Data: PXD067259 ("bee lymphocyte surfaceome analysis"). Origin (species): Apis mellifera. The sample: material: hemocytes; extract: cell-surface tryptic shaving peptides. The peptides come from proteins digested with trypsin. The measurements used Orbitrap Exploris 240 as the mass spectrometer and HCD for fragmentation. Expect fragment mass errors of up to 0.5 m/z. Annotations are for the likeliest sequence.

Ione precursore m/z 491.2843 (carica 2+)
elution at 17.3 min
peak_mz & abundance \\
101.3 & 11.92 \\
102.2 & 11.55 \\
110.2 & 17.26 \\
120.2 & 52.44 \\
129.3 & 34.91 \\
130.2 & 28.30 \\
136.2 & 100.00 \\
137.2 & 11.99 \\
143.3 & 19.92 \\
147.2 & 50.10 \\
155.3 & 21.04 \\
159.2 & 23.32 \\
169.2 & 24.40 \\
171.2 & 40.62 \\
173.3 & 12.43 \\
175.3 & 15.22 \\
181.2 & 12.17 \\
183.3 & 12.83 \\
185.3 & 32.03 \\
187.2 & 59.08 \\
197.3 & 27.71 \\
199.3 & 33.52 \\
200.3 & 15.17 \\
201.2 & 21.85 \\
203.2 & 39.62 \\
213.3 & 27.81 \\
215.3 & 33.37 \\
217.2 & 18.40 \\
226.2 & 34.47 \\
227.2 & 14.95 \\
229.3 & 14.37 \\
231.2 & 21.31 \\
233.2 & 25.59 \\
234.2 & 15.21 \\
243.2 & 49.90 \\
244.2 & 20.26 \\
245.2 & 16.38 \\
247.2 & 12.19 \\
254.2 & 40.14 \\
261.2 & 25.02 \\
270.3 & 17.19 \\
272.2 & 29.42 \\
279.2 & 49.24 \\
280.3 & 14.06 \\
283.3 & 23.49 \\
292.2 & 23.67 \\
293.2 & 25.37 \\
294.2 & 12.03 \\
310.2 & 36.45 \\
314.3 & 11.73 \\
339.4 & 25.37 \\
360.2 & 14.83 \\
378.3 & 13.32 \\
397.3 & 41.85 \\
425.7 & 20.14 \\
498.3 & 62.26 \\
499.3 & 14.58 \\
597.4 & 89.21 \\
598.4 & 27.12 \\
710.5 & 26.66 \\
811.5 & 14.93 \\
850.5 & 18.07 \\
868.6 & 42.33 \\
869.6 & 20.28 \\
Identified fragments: y1 +K (147.2); y2 +Y (310.2); y3 +S (397.3); y4 +T (498.3); y5 +V (597.4); y6 +I (710.5); y7 +T (811.5); y8 +G (868.6); b2 +LG (171.2); b3 +T (272.2); y1-H2O (129.3); y2-H2O (292.2); y8-H2O (850.5); b3-H2O (254.2); a2 (143.3); Imm-Y (136.2); y4 iso1 (499.3); y5 iso1 (598.4); y8 iso1 (869.6)
Interpretation: LGTIVTSYK
Assignment confidence: confident, 99%
Bond coverage: 8 of 8 | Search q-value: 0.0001 | From protein: Carnitine O-palmitoyltransferase 2, mitochondrial (LOC411473, A0A7M7R5J0) | Position in protein: 627-635 | Organism: Apis mellifera | Measured neutral mass: 980.554 Da | Order not fixed by the main ion series: none